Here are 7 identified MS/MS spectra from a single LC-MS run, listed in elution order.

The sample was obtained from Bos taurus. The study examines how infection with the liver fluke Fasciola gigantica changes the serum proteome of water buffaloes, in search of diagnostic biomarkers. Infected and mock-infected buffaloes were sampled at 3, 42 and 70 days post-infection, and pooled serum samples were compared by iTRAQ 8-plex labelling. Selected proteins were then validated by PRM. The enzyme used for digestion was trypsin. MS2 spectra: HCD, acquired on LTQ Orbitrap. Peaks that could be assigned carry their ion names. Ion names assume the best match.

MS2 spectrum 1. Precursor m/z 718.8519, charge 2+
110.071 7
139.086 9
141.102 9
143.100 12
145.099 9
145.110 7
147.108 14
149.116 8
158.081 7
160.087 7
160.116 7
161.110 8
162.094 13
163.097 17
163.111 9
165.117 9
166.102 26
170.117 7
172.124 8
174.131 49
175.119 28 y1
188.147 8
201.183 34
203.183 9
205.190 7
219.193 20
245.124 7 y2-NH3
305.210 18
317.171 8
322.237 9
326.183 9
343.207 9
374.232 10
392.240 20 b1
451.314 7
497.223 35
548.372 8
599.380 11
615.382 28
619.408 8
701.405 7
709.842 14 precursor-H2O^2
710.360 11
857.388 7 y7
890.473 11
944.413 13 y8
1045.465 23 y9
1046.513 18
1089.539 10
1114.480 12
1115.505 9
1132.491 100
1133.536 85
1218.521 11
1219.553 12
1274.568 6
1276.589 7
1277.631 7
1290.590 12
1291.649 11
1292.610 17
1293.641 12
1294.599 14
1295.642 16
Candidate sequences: {"[+304.2054]-STSSFSC[+58.0055]LSR": "90%"}
Protein's organism: Homo sapiens

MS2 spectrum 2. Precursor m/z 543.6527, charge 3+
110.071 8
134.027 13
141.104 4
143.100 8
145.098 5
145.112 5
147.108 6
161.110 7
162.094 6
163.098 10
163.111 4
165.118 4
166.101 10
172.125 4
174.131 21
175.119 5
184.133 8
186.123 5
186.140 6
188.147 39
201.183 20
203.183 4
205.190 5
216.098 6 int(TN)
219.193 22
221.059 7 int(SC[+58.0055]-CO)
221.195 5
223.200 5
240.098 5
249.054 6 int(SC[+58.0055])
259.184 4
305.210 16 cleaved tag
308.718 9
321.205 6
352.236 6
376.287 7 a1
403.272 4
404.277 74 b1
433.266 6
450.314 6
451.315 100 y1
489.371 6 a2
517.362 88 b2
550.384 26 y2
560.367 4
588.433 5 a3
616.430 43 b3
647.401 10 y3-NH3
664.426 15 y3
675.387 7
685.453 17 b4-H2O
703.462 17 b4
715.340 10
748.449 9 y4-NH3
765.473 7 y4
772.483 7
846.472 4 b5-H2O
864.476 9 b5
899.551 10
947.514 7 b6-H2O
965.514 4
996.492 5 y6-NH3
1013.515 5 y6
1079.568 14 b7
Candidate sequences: {"[+304.2054]-VLVSC[+58.0055]TNVK[+304.2054]": "90%"}
Protein's organism: Bos taurus

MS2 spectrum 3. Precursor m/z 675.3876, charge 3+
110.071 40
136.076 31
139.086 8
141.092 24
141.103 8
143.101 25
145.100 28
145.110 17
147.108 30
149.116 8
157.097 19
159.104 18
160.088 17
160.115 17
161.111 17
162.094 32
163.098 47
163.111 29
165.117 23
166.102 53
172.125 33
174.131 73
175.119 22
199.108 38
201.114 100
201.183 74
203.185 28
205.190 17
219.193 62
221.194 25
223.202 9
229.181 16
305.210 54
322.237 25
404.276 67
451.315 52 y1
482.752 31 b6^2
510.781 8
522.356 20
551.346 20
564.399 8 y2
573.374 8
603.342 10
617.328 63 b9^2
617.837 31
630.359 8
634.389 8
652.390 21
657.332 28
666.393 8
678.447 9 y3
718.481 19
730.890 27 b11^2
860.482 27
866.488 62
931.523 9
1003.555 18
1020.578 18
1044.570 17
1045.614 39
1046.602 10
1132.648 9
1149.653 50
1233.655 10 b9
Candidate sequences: {"[+304.2054]-SSDRVDTPALNLK[+304.2054]": "90%"}
Molecular formula: C73[13C]14H150N24[15N]2O28 | Mass error: -5.6 ppm | Protein's organism: Bos taurus | Order not shown by the fragments: S1-D6, T7-A9

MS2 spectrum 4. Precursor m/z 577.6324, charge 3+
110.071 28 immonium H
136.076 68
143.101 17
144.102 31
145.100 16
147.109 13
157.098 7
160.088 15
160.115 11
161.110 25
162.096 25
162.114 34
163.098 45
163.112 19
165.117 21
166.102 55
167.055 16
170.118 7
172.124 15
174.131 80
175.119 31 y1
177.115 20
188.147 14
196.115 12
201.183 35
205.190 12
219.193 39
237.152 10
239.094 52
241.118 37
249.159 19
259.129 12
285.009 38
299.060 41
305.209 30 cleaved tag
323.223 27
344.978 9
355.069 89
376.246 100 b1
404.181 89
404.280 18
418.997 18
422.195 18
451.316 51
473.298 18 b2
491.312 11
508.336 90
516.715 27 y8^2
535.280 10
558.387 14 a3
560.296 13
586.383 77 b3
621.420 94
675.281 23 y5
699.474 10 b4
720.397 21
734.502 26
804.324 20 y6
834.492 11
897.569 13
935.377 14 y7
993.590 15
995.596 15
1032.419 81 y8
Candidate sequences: {"[+304.2054]-APLIPMEHC[+58.0055]TTR": "90%"}
Protein's organism: Bos taurus

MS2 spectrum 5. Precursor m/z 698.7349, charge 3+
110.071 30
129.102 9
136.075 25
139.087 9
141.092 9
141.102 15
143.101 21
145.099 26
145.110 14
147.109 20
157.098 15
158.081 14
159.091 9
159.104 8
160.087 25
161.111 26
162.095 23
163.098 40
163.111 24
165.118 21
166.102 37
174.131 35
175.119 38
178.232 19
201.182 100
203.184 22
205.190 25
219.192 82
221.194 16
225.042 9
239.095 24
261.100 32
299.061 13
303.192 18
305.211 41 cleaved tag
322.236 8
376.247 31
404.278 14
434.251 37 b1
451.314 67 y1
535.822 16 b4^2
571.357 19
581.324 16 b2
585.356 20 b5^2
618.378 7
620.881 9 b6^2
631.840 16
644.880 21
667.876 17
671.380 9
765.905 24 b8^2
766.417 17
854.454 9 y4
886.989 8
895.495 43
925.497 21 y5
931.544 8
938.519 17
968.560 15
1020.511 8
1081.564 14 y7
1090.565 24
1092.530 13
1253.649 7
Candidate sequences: {"[+304.2054]-EFK[+304.2054]GVAC[+58.0055]EIK[+304.2054]": "90%"}
Protein's organism: Bos taurus

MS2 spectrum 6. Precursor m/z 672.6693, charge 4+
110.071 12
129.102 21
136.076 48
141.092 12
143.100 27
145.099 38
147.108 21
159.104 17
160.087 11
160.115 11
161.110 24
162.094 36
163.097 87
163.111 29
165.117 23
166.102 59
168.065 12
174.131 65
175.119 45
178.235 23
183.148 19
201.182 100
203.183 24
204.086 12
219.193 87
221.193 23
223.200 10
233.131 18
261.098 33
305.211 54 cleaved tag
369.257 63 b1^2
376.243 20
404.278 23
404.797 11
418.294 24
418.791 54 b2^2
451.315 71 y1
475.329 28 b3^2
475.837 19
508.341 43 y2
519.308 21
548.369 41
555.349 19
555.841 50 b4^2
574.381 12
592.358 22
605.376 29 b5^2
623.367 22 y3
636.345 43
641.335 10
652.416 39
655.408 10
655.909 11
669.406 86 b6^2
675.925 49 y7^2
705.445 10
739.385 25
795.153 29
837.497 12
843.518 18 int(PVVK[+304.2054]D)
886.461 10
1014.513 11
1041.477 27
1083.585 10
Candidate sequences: {"[+304.2054]-K[+304.2054]VIC[+58.0055]VQPVVK[+304.2054]DGK[+304.2054]": "90%"}
Protein's organism: Bos taurus

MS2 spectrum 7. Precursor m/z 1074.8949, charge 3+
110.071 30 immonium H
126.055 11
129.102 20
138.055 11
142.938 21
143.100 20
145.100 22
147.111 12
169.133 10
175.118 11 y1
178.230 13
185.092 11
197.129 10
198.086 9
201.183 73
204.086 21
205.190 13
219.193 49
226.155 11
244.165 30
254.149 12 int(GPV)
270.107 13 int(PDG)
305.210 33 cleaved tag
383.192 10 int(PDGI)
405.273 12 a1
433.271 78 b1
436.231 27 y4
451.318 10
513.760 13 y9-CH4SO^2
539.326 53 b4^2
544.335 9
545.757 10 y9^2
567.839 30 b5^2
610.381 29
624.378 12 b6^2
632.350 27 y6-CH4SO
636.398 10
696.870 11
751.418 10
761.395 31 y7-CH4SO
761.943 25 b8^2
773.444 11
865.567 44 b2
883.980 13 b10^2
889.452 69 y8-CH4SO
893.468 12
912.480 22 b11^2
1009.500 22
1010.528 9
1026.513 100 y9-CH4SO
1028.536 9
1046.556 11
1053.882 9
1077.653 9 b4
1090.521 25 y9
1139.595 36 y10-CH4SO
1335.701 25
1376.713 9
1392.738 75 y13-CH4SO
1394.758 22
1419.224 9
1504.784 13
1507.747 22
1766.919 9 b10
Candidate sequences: {"[+304.2054]-QK[+304.2054]PDGIFQEDGPVIHQEM[+15.9949]IGGFR": "98%"}
Molecular formula: C129[13C]14H224N38[15N]2O42S | Mass error: -3.9 ppm | Order not shown by the fragments: P3-D4, F7-Q8, E9-D10, P12-I14, H15-I19, G20-F22